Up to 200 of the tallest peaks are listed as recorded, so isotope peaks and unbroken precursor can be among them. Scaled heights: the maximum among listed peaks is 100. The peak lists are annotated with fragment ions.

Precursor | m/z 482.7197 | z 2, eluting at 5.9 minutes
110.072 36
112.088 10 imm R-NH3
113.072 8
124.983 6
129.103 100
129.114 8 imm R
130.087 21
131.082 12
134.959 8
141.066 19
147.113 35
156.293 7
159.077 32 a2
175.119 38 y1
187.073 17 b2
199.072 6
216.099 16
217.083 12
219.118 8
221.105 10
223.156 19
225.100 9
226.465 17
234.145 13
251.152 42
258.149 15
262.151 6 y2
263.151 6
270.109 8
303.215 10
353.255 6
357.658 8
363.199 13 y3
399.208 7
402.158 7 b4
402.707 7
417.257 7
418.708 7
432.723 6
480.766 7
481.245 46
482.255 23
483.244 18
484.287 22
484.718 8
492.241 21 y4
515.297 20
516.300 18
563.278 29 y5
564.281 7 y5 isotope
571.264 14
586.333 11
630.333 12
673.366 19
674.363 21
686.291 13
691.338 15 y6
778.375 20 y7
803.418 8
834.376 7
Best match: GESQAETSR (0.99)
Monoisotopic mass: 963.4258 Da
Matched intensity: 23%
Bond coverage: 7 of 8
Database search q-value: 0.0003
Precursor neutral mass: 963.425 Da
Stretches of unproven order: G1-E2

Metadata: Proteolysis: trypsin. The technique used to fragment the peptides was HCD.